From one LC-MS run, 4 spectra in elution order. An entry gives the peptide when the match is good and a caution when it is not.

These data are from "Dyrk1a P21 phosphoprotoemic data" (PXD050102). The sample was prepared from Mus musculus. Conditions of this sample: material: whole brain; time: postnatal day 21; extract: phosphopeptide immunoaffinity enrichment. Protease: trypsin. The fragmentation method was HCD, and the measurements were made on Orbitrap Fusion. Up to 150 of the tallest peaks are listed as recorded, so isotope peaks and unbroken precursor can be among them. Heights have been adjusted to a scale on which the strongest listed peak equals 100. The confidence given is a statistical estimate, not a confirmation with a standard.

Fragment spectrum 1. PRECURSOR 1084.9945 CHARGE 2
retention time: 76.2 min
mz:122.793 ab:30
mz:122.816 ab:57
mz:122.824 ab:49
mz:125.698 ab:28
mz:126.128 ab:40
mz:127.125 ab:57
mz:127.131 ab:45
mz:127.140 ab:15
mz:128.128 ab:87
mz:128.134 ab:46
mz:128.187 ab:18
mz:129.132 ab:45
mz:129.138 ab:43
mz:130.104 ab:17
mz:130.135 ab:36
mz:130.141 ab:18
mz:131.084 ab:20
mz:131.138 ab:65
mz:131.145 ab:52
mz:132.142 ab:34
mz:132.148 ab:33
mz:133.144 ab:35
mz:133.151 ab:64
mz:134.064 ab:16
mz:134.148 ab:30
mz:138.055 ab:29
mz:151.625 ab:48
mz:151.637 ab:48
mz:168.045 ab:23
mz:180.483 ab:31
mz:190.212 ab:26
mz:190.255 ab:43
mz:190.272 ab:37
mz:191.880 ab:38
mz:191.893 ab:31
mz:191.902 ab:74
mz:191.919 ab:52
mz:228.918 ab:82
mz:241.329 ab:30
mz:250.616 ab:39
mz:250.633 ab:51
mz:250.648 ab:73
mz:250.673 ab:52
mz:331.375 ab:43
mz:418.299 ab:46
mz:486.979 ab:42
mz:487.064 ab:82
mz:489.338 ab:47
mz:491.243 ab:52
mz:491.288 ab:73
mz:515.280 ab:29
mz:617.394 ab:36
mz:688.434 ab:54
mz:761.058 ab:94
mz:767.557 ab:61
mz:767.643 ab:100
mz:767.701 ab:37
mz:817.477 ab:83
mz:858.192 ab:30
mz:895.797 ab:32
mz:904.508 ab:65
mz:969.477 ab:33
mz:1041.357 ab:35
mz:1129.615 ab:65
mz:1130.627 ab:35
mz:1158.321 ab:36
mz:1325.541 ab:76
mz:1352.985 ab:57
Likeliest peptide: [+304.2071]-LAAGAESPQPASGNS[+79.9663]PSED
Conf.: medium
Runners-up: [+304.2071]-LAAGAESPQPAS[+79.9663]GNSPSED (very low)
The fragments leave the site open.
Peak assignments (first sequence): 126.128: tag reporter, 127.125: tag reporter, 127.131: tag reporter, 128.128: tag reporter, 128.134: tag reporter, 129.132: tag reporter, 129.138: tag reporter, 130.135: tag reporter, 130.141: tag reporter, 131.138: tag reporter, 131.145: tag reporter, 132.142: tag reporter, 132.148: tag reporter, 133.144: tag reporter, 133.151: tag reporter, 134.148: tag reporter, 418.299: b1, 489.338: b2, 617.394: b4, 688.434: b5, 817.477: b6, 904.508: b7, 1129.615: b9, 1130.627: b9 iso1

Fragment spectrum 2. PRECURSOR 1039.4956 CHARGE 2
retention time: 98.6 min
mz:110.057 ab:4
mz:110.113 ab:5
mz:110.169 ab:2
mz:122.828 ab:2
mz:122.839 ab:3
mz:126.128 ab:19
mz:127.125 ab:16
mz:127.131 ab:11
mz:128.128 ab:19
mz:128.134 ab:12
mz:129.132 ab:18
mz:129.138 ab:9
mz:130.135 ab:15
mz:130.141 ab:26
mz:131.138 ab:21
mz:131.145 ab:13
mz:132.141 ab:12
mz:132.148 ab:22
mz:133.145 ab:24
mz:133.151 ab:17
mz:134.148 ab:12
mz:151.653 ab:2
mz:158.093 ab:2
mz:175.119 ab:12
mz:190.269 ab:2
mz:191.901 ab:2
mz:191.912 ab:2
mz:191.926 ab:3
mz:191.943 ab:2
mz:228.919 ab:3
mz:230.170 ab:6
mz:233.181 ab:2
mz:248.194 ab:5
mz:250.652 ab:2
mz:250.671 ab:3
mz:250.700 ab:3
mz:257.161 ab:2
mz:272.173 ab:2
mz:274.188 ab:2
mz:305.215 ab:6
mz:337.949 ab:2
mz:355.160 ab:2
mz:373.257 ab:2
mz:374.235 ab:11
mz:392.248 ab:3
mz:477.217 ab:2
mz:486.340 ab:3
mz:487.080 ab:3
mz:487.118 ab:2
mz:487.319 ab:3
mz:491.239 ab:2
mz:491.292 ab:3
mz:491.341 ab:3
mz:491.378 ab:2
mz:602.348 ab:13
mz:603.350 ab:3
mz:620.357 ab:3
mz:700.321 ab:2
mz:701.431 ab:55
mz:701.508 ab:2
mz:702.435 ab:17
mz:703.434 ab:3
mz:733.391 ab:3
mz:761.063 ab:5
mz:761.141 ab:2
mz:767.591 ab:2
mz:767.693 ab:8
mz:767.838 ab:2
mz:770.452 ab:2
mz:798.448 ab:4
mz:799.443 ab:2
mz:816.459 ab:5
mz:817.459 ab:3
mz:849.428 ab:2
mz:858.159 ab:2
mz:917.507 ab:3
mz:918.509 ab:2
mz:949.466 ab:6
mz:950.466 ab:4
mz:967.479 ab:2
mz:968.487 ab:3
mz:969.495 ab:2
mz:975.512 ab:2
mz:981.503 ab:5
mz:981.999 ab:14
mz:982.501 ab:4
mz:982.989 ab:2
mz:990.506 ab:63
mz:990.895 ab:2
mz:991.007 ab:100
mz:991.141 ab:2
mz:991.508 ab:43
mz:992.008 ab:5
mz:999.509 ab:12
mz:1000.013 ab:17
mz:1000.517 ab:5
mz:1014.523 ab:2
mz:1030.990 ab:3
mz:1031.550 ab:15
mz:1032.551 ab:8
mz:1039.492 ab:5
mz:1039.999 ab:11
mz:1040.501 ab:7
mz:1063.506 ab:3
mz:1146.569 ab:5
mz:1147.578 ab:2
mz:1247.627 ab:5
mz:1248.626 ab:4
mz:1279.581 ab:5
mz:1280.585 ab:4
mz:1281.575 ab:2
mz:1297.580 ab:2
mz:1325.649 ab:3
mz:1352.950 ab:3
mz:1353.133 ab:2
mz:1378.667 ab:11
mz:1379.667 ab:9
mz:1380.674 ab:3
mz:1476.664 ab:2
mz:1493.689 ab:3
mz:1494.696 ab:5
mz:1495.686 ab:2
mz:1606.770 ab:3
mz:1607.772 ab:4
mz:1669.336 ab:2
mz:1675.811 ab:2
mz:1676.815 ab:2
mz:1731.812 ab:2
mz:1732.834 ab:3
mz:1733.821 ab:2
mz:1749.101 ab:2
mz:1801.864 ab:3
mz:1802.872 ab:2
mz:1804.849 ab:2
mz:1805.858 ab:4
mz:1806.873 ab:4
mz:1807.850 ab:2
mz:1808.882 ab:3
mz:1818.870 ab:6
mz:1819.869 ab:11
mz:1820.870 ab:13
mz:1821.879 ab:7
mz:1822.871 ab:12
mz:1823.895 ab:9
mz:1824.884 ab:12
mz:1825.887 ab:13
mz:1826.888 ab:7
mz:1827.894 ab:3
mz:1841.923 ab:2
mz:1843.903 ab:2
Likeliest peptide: [+304.2071]-SLDMTDNT[+79.9663]N[+0.9840]SQLVVR
Conf.: medium
Runners-up: [+304.2071]-S[+79.9663]LDMTDNTNSQLVVR at M+1 (very low)
Species: Mus musculus
Peak assignments (first sequence): 126.128: tag reporter, 127.125: tag reporter, 127.131: tag reporter, 128.128: tag reporter, 128.134: tag reporter, 129.132: tag reporter, 129.138: tag reporter, 130.135: tag reporter, 130.141: tag reporter, 131.138: tag reporter, 131.145: tag reporter, 132.141: tag reporter, 132.148: tag reporter, 133.145: tag reporter, 133.151: tag reporter, 134.148: tag reporter, 158.093: y1-NH3, 175.119: y1, 257.161: y2-NH3, 274.188: y2, 305.215: intact tag, 373.257: y3, 392.248: b1, 486.340: y4, 487.319: b2-H2O, 602.348: b3-H2O, 603.350: b3-H2O iso1, 620.357: b3, 701.431: y6, 702.435: y6 iso1, 703.434: y6 iso2, 733.391: b4-H2O, 798.448: y7-H2O, 816.459: y7, 817.459: y7 iso1, 949.466: b6-H2O, 950.466: b6-H2O iso1, 967.479: b6, 990.506: parent-H3PO4++, 991.007: parent-H3PO4++ iso1, 991.508: parent-H3PO4++ iso2, 992.008: parent-H3PO4++ iso3, 1030.990: parent-NH3++, 1039.492: parent++, 1039.999: parent++ iso1, 1040.501: parent++ iso2, 1063.506: b7-H2O, 1279.581: b9-H3PO4, 1280.585: b9-H3PO4 iso1

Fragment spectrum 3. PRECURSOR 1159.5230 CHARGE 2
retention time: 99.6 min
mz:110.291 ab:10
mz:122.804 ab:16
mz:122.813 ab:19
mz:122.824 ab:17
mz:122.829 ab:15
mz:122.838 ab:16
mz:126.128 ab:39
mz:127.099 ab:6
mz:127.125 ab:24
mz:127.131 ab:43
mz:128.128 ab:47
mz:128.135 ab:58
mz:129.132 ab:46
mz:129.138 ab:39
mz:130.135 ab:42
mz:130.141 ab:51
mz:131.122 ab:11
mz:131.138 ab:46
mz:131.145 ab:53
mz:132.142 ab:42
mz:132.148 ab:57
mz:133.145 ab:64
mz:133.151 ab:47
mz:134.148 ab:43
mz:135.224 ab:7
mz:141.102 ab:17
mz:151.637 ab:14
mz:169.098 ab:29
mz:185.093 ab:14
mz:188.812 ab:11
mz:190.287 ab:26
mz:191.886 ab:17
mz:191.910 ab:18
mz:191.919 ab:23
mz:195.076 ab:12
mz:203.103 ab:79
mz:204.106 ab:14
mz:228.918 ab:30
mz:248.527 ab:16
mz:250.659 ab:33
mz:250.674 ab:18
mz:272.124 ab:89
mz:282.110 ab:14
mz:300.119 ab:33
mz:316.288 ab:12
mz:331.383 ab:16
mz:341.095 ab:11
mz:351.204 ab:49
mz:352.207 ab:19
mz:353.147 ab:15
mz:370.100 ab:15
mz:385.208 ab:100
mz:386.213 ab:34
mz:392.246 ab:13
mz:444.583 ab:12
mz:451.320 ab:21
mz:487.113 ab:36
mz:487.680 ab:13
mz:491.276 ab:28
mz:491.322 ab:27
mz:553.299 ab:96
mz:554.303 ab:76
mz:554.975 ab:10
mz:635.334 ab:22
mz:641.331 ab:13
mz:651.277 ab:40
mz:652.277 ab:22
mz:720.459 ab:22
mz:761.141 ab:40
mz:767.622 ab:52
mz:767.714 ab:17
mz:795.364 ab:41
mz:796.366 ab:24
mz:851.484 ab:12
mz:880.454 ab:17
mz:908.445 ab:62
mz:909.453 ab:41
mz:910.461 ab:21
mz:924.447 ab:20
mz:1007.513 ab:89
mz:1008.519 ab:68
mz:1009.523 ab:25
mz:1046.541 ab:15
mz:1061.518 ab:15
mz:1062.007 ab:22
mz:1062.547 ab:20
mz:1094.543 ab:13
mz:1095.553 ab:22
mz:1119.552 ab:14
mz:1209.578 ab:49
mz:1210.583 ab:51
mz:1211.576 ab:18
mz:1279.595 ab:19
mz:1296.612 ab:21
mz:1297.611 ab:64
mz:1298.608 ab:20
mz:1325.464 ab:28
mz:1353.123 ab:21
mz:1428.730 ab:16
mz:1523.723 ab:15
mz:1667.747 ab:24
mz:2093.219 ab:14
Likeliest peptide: [+304.2071]-SNEC[+57.0215]LVSDSPEGSPALS[+79.9663]PS at M+1
Conf.: high
Explained intensity: 67%
Species: Mus musculus
Peak assignments: 126.128: tag reporter, 127.125: tag reporter, 127.131: tag reporter, 128.128: tag reporter, 128.135: tag reporter, 129.132: tag reporter, 129.138: tag reporter, 130.135: tag reporter, 130.141: tag reporter, 131.138: tag reporter, 131.145: tag reporter, 132.142: tag reporter, 132.148: tag reporter, 133.145: tag reporter, 133.151: tag reporter, 134.148: tag reporter, 185.093: y2-H2O, 203.103: y2, 204.106: y2 iso1, 272.124: y3-H3PO4, 282.110: DSP-H2O internal, 300.119: DSP internal, 370.100: y3, 385.208: y4-H3PO4, 386.213: y4-H3PO4 iso1, 392.246: b1, 553.299: y6-H3PO4, 554.303: y6-H3PO4 iso1, 635.334: b3, 651.277: y6, 652.277: y6 iso1, 795.364: b4, 796.366: b4 iso1, 880.454: a5, 908.445: b5, 909.453: b5 iso1, 910.461: b5 iso2, 1007.513: b6, 1008.519: b6 iso1, 1009.523: b6 iso2, 1094.543: b7, 1095.553: b7 iso1, 1209.578: b8, 1210.583: b8 iso1, 1211.576: b8 iso2, 1279.595: b9-NH3, 1296.612: b9, 1297.611: b9 iso1, 1298.608: b9 iso2

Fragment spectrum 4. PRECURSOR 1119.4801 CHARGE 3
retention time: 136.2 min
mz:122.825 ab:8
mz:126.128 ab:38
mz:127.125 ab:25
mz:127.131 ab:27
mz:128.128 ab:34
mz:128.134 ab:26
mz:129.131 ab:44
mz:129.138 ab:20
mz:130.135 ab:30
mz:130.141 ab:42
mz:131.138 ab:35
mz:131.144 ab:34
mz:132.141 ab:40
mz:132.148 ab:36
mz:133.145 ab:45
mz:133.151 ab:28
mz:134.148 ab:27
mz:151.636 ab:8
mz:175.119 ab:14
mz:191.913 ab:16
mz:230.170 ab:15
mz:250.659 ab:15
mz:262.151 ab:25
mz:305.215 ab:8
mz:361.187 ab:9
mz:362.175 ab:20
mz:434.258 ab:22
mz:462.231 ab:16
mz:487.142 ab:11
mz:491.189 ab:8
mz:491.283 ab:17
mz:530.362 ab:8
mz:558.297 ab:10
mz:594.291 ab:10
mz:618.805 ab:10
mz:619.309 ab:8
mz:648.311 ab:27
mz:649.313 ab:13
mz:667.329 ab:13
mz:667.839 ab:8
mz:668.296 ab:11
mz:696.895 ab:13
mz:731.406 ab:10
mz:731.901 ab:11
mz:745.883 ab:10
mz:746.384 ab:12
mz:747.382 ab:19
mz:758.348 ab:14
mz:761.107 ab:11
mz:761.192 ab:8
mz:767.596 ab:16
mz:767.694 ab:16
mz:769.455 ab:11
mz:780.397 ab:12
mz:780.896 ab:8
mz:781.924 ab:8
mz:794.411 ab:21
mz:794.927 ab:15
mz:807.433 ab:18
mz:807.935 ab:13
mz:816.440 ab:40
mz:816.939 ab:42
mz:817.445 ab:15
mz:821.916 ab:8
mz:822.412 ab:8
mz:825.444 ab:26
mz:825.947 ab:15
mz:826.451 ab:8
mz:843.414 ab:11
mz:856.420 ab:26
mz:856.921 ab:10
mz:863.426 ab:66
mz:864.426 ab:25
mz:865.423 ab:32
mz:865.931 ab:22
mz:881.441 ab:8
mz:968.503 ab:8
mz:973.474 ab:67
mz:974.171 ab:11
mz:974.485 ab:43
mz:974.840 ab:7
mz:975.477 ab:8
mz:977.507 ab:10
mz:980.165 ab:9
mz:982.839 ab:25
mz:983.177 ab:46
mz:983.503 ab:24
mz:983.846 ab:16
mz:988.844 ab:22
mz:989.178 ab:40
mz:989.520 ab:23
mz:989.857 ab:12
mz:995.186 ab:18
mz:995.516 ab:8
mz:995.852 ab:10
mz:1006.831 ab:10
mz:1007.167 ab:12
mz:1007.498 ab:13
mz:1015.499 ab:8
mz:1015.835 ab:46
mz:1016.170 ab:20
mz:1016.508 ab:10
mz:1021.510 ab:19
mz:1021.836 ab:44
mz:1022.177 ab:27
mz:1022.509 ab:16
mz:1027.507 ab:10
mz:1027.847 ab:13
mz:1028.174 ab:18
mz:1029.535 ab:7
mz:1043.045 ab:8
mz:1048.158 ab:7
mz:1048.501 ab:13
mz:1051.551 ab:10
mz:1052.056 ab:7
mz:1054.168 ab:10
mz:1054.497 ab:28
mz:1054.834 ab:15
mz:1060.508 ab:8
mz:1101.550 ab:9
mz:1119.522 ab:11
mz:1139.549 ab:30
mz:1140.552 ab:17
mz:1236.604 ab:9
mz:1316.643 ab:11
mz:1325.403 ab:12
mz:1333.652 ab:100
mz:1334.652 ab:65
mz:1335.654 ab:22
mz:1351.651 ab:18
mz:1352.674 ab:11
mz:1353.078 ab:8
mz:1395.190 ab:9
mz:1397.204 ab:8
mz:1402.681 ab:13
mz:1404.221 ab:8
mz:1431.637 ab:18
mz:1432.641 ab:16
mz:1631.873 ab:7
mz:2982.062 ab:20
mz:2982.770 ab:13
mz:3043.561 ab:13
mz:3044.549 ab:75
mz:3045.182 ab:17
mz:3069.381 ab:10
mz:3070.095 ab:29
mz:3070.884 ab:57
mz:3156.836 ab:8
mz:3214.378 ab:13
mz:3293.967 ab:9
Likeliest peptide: [+304.2071]-EC[+57.0215]SLS[+79.9663]PK[+304.2071]S[+79.9663]TS[+79.9663]PPPS[+79.9663]PEVWAESR
Conf.: fairly high
Runners-up: [+304.2071]-EC[+57.0215]SLS[+79.9663]PK[+304.2071]ST[+79.9663]S[+79.9663]PPPS[+79.9663]PEVWAESR (very low)
The fragments leave the site open.
Explained intensity: 43%
Species: Mus musculus
Peak assignments (first sequence): 126.128: tag reporter, 127.125: tag reporter, 127.131: tag reporter, 128.128: tag reporter, 128.134: tag reporter, 129.131: tag reporter, 129.138: tag reporter, 130.135: tag reporter, 130.141: tag reporter, 131.138: tag reporter, 131.144: tag reporter, 132.141: tag reporter, 132.148: tag reporter, 133.145: tag reporter, 133.151: tag reporter, 134.148: tag reporter, 175.119: y1, 262.151: y2, 305.215: intact tag, 434.258: b1, 462.231: y4, 594.291: b2, 618.805: y11-H3PO4++, 619.309: y11-H3PO4++ iso1, 648.311: y5, 649.313: y5 iso1, 667.329: y12-H3PO4++, 696.895: b7-H3PO4++, 745.883: b7++, 746.384: b7++ iso1, 747.382: y6, 780.397: b8-H3PO4++, 780.896: b8-H3PO4++ iso1, 794.411: b4, 863.426: b5-H3PO4, 864.426: b5-H3PO4 iso1, 973.474: y8, 974.485: y8 iso1, 1139.549: y10-H3PO4, 1140.552: y10-H3PO4 iso1, 1236.604: y11-H3PO4, 1333.652: y12-H3PO4, 1334.652: y12-H3PO4 iso1, 1335.654: y12-H3PO4 iso2, 1431.637: y12, 1432.641: y12 iso1